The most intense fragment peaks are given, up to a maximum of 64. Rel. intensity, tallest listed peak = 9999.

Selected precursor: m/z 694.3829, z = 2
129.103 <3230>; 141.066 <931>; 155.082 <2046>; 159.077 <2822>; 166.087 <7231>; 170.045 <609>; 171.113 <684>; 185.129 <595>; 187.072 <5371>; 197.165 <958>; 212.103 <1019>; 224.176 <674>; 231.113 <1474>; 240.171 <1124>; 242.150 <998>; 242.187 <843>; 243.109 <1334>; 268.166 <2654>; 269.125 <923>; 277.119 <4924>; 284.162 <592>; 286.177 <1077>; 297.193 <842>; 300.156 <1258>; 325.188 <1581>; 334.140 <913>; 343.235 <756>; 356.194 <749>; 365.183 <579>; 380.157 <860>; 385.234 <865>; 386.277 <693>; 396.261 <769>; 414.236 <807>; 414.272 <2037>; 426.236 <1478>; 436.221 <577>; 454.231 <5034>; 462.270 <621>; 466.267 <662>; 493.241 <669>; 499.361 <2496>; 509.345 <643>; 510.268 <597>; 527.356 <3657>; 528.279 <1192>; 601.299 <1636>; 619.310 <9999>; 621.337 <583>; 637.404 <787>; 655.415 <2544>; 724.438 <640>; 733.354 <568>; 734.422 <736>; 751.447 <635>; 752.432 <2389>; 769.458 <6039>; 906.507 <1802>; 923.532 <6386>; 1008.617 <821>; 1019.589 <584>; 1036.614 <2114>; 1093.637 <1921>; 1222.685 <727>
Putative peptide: KITAIQNPGLGEF
Reliability: firm
Mods: none
Formula: C63H102N16O19
Intensity explained: 84%
Protein match: Protein isy-1 (isy-1, Q20716)
Position in protein: 57-69
Taxon: Caenorhabditis elegans
Termini: one end was not made by the enzyme
Peak assignments: {"int(PG)": 155.082, "int(GE-CO)": 159.077, "y1": 166.087, "int(GL)": 171.113, "int(AI)": 185.129, "int(GE)": 187.072, "int(NP)": 212.103, "b2-H2O": 224.176, "int(IQ)": 242.150, "b2": 242.187, "int(QN)": 243.109, "int(PGL)": 268.166, "int(NPG)": 269.125, "y2-H2O": 277.119, "int(ITA)": 286.177, "int(LGE)": 300.156, "int(PGLG)": 325.188, "y3-H2O": 334.140, "b3": 343.235, "int(IQN)": 356.194, "b7^2": 385.234, "a4": 386.277, "b4-H2O": 396.261, "int(TAIQ)": 414.236, "b4": 414.272, "int(PGLGE)": 454.231, "b9^2": 462.270, "a5": 499.361, "b5-H2O": 509.345, "b5": 527.356, "y6-H2O": 601.299, "y6": 619.310, "b6-H2O": 637.404, "b6": 655.415, "y7": 733.354, "b7-H2O": 751.447, "b7-NH3": 752.432, "b7": 769.458, "b9-NH3": 906.507, "b9": 923.532, "a10": 1008.617, "b10-NH3": 1019.589, "b10": 1036.614, "b11": 1093.637, "b12": 1222.685}

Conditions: Biological source: Caenorhabditis elegans. Sample details: strain: syp-4::ha(ie29); gfp::cosa-1(meIs8); genotype: HA-tagged SYP-4, GFP-tagged COSA-1; material: meiotic nuclei from germline; time: young adult (48 hours after L1); medium: peptone-enriched nematode growth medium with E. coli OP50; treatment: bait: anti-HA antibody (SYP-4::HA); extract: anti-HA immunoprecipitation, in-gel digestion. Protease: chymotrypsin.